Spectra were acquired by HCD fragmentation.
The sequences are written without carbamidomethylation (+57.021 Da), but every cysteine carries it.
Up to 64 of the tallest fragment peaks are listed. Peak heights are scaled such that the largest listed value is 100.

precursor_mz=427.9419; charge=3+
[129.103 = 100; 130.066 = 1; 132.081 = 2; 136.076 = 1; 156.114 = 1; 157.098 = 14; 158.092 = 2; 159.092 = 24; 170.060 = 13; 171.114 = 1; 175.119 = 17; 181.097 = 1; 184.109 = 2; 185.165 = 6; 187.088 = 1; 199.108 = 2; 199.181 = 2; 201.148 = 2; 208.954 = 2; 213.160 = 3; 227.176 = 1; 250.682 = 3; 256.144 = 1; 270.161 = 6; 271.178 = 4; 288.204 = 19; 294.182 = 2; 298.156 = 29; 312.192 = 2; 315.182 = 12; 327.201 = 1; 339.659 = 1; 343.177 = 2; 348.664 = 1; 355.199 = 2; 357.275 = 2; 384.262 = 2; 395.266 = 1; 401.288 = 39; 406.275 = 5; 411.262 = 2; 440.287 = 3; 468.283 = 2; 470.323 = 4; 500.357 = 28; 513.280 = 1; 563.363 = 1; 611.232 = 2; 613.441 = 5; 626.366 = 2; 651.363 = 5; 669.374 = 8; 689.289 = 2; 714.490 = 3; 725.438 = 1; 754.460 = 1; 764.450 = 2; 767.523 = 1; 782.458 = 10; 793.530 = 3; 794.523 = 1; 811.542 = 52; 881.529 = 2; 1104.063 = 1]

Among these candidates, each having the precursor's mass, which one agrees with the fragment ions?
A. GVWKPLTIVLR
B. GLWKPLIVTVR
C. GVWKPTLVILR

C
Matched b and y ion counts: 12 for A, 2 for B and 17 for C.

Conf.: 99%
Fragment annotation: a2 at 129.103; b2 at 157.098; y1-17 at 158.092; immonium W at 159.092; internal PT-28 at 171.114; y1 at 175.119; internal PT-18 at 181.097; internal LV-28 at 185.165; internal PT at 199.108; internal IL-28 at 199.181; y3(2+) at 201.148; internal LV at 213.160; internal IL at 227.176; y4(2+) at 250.682; y2-17 at 271.178; y2 at 288.204; internal PTL-18 at 294.182; internal PTL at 312.192; a3 at 315.182; internal KPT at 327.201; b3 at 343.177; y3-17 at 384.262; y3 at 401.288; y7(2+) at 406.275; internal PTLV at 411.262; internal KPTL at 440.287; y8(2+) at 470.323; y4 at 500.357; internal WKPT at 513.280; y9(2+) at 563.363; y5 at 613.441; b6-18 at 651.363; b6 at 669.374; y6 at 714.490; a7 at 754.460; b7-18 at 764.450; b7 at 782.458; y7-18 at 793.530; y7-17 at 794.523; y7 at 811.542; b8 at 881.529